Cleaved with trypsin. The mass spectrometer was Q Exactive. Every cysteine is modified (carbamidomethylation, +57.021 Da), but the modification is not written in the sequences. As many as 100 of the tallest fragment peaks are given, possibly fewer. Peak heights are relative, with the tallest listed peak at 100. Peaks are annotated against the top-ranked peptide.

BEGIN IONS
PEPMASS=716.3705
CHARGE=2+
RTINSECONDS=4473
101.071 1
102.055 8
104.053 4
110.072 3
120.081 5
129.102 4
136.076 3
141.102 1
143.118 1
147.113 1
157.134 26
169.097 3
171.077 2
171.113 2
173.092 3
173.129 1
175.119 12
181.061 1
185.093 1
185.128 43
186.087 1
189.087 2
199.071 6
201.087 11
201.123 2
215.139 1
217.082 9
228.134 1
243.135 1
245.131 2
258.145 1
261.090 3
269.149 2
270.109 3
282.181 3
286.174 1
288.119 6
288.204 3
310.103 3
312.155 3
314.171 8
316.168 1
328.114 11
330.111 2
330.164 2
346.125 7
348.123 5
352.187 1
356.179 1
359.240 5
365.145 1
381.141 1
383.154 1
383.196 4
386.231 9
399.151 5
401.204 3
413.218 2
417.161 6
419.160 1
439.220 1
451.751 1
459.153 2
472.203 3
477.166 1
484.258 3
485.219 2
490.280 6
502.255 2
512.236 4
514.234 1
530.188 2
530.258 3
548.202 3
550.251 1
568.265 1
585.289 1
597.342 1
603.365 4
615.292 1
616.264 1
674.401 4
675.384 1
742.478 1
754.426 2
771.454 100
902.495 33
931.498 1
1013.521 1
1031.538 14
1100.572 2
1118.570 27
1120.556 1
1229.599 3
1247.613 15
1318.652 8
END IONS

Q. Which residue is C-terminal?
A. Arginine, symbol R.

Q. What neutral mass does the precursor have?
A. 1430.726 Da, where the mass equals 2 times (m/z − 1.00728).

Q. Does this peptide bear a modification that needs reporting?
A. The answer is no.

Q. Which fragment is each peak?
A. y1 = 175.12 | y2 = 288.20 | y3 = 359.24 | y4 = 490.28 | y5 = 603.37 | y6 = 674.40 | y7 = 771.45 | y7++ = 386.23 | y8 = 902.50 | y8++ = 451.75 | y9 = 1031.54 | y10 = 1118.57 | y11 = 1247.61 | y12 = 1318.65 | b2 = 185.13 | b3 = 314.17 | b4 = 401.20 | y7-NH3 = 754.43 | y9-H2O = 1013.52 | y11-H2O = 1229.60 | b4-H2O = 383.20 | b5-H2O = 512.24 | a2 = 157.13 | a3 = 286.17 | internal PA-CO = 141.10 | internal PA = 169.10 | internal AE-CO = 173.09 | internal ES-CO = 189.09 | internal ES-H2O = 199.07 | internal AE = 201.09 | internal ES = 217.08 | internal LM = 245.13 | internal EM = 261.09 | internal AES-H2O = 270.11 | internal PAL = 282.18 | internal AES = 288.12 | internal ALM = 316.17 | internal ESE-H2O = 328.11 | internal SEM-H2O = 330.11 | internal ESE = 346.13 | internal SEM = 348.12 | internal AESE = 417.16 | internal ESEM = 477.17 | internal PALMA = 484.26 | internal PALMAI = 597.34 | E immonium = 102.06 | M immonium = 104.05

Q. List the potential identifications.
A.
  IAESEMPALMAIR: 99%

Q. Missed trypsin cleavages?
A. No missed sites.

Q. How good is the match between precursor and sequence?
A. We calculate m/z 716.3704, so the error is +0.2 ppm.

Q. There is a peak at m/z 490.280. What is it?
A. You are looking at y4 at m/z 490.280, which corresponds to the last 4 residues (MAIR), charge 1+.

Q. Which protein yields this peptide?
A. Adenosylhomocysteinase (ahcY, Q1CY84), residues 29 to 41.